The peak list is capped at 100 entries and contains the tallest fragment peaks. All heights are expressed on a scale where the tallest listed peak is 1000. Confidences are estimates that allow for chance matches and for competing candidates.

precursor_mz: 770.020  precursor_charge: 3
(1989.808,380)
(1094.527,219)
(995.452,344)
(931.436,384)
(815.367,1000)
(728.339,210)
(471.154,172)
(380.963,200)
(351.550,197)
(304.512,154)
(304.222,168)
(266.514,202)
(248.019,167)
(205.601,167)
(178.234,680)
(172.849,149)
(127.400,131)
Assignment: RAENEQSPNTSVSSM(ox)SPLSDR, tentative, 60%
Precursor neutral mass: 2307.038 Da
Matched peaks:
m/z 728.34: b6
m/z 815.37: b7
m/z 995.45: y9
m/z 1094.53: y10

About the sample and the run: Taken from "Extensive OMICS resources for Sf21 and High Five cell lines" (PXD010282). Species listed for the study: Spodoptera frugiperda and Trichoplusia ni. Conditions of this sample: strain: High Five; material: cells; extract: tryptic peptides, high pH reversed-phase prefractionated; method: MaxQuant Andromeda peak list, HCD FTMS. Cleavage enzyme: trypsin. Fragments with a clear isotope pattern were recalculated as singly charged ions.